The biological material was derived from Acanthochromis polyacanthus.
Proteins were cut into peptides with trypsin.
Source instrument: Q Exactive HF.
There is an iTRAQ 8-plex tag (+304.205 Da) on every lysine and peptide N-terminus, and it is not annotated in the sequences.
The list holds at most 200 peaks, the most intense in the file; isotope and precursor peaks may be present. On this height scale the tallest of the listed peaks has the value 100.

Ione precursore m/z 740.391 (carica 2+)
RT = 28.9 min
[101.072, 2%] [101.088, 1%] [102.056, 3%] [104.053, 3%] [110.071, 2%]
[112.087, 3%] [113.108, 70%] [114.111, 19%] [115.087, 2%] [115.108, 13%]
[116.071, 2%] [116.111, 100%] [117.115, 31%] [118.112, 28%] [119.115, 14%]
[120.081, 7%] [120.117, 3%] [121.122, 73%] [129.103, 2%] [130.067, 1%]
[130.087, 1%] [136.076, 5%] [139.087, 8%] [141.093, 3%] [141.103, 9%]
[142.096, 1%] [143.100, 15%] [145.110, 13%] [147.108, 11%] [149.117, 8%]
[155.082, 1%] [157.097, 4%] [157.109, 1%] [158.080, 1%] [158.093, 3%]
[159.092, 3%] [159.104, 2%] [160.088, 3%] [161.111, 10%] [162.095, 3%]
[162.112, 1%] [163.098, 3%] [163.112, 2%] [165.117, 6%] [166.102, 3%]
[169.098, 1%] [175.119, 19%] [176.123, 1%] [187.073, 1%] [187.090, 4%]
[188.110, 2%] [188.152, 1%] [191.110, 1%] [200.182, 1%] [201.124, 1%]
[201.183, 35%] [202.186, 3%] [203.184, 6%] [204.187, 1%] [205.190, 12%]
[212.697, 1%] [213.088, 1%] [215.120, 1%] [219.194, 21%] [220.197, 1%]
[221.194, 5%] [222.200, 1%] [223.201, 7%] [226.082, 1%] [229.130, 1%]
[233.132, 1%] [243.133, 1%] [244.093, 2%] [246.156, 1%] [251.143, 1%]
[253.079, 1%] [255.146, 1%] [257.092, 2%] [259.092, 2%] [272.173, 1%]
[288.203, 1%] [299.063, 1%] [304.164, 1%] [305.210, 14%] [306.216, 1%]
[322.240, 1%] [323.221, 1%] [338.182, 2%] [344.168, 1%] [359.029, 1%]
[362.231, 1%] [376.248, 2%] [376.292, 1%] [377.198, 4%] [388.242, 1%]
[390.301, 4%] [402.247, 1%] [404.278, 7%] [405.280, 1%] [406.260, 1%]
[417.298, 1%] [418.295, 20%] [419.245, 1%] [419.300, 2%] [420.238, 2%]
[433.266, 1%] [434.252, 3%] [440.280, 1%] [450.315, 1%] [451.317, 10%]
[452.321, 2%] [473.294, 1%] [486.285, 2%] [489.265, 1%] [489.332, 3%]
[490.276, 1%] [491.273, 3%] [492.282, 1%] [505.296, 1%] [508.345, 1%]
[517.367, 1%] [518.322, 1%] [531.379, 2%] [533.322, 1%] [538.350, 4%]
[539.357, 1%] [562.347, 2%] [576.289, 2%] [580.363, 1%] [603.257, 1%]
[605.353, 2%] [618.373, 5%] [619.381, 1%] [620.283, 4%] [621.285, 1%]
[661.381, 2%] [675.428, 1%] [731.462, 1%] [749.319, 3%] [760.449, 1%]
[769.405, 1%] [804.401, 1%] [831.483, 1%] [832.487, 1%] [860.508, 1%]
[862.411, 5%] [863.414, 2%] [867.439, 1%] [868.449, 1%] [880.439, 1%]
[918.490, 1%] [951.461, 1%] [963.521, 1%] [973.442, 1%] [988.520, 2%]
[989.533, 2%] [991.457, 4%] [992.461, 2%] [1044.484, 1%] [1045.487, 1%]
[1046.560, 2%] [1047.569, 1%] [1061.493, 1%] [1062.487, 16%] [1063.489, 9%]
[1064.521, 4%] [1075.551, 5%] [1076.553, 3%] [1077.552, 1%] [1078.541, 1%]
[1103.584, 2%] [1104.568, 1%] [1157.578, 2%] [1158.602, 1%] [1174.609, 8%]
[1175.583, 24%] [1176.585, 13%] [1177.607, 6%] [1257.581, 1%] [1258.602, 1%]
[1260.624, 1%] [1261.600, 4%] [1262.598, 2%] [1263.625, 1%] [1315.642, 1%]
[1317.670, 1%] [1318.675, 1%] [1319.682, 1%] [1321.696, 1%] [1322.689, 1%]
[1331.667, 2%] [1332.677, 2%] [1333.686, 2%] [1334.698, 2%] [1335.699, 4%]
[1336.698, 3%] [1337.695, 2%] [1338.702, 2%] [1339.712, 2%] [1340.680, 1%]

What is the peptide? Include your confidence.
IAEIENEMAR (99%)

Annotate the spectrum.
175.119 y1 | 246.156 y2 | 377.198 y3 | 620.283 y5 | 749.319 y6 | 862.411 y7 | 991.457 y8 | 1062.487 y9 | 418.295 b1 | 489.332 b2 | 618.373 b3 | 731.462 b4 | 860.508 b5 | 1103.584 b7 | 157.109 y1-H2O | 158.093 y1-NH3 | 229.130 y2-NH3 | 603.257 y5-NH3 | 973.442 y8-H2O | 1044.484 y9-H2O | 390.301 a1 | 102.056 immonium E | 104.053 immonium M | 112.087 immonium R-NH3 | 305.210 whole tag | 113.108 reporter | 114.111 reporter | 115.108 reporter | 116.111 reporter | 117.115 reporter | 118.112 reporter | 119.115 reporter | 120.117 reporter | 121.122 reporter | 176.123 y1 isotope | 306.216 whole tag isotope | 419.300 b1 isotope | 619.381 b3 isotope | 621.285 y5 isotope | 863.414 y7 isotope | 992.461 y8 isotope | 1045.487 y9-H2O isotope | 1063.489 y9 isotope

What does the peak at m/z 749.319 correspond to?
For m/z 749.319, the assignment is y6: the last 6 residues (ENEMAR), charge 1+.

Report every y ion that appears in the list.
y1, y2, y3, y5, y6, y7, y8 and y9.

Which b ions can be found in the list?
b1, b2, b3, b4, b5 and b7.

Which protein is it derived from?
Developmentally-regulated GTP-binding protein 1 (A0A3Q1F256), residues 7 to 16.